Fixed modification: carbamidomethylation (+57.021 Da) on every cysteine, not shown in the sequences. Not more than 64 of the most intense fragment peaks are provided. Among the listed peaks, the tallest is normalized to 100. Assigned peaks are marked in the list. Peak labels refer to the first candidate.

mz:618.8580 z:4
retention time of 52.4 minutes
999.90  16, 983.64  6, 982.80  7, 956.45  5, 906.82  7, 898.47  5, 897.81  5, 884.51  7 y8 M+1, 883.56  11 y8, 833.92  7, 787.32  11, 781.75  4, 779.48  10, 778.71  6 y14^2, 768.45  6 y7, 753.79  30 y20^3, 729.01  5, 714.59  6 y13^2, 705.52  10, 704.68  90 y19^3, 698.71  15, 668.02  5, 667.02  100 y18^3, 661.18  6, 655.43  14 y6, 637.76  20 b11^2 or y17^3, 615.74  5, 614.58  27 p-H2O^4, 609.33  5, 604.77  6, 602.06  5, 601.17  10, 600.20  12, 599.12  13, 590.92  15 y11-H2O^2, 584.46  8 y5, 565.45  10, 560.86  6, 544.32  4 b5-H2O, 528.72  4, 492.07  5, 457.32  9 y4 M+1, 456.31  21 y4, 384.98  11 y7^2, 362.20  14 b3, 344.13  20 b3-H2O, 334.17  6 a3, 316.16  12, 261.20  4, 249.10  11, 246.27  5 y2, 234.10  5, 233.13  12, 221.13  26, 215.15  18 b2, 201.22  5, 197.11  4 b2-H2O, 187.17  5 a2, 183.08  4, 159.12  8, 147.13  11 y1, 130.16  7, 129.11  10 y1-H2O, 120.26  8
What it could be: {"[Acetyl]-ATFISVQQKKTSEVDLAKPLVK": "99%"}
PTMs: acetylation on the N-terminus | Calculated mass: 2471.3999 Da | Mass error: +1.2 ppm | Bonds covered: 12 of 21 | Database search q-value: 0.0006 | Observed mass: 2471.403 Da

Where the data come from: Sample species: Sus scrofa domesticus. The sample: strain: Duroc; material: seminal plasma extracellular vesicles; method: nano-LC C18, Orbitrap Fusion Lumos, positive mode, data-dependent acquisition. Proteins were proteolysed with trypsin. Ions fragmented via HCD. Low-resolution MS/MS; allow 0.5 m/z on fragment masses.